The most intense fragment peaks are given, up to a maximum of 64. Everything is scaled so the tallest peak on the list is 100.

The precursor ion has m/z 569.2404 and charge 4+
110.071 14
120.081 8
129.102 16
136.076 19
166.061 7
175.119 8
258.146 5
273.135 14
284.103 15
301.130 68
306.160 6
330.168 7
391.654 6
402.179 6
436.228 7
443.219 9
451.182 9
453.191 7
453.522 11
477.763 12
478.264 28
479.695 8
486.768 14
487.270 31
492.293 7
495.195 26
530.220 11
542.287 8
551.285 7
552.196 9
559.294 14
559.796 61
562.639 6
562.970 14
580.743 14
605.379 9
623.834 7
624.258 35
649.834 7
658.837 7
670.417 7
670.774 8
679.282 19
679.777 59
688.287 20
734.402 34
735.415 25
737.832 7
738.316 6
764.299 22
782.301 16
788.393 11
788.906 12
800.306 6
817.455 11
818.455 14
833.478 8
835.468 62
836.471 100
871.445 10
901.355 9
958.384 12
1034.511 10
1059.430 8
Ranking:
1. YGDSEFTVQSTTGHC(+119.00)VHMR (0.90)
Mods: cysteinylation on C15
Elemental formula: C93H140N28O33S3
Calculated monoisotopic mass: 2272.9300 Da
Intensity explained: 37%
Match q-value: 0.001
Protein match: Heterogeneous nuclear ribonucleoprotein F (HNRNPF, P52597)
Residues: 276-294
Order not fixed by the main ion series: Y1-E5, F6-T7
Ion assignments:
110.071 14 imm H
120.081 8 imm F
129.102 16 none
136.076 19 imm Y
166.061 7 none
175.119 8 y1+
258.146 5 none
273.135 14 none
284.103 15 none
301.130 68 y6+++
306.160 6 y2+
330.168 7 none
391.654 6 none
402.179 6 none
436.228 7 none
443.219 9 y3+
451.182 9 y6++
453.191 7 none
453.522 11 none
477.763 12 none
478.264 28 none
479.695 8 y7++
486.768 14 none
487.270 31 none
492.293 7 none
495.195 26 none
530.220 11 y8++
542.287 8 y4+
551.285 7 none
552.196 9 b5+
559.294 14 none
559.796 61 none
562.639 6 none
562.970 14 none
580.743 14 y9++
605.379 9 none
623.834 7 none
624.258 35 y10++
649.834 7 none
658.837 7 none
670.417 7 none
670.774 8 none
679.282 19 y11-H2O++
679.777 59 y11-NH3++
688.287 20 y11++
734.402 34 none
735.415 25 none
737.832 7 y12++
738.316 6 none
764.299 22 y5+
782.301 16 b7-H2O+
788.393 11 none
788.906 12 none
800.306 6 b7+
817.455 11 none
818.455 14 none
833.478 8 none
835.468 62 none
836.471 100 none
871.445 10 none
901.355 9 y6+
958.384 12 y7+
1034.511 10 none
1059.430 8 y8+

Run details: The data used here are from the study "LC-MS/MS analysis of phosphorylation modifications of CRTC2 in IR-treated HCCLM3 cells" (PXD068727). This sample is of Homo sapiens origin. Sample conditions: strain: HCCLM3; material: cells; treatment: ionizing irradiation; extract: CRTC2 pull-down, tryptic digest. Protease: trypsin. The spectra come from Orbitrap Eclipse, and fragmentation was by HCD.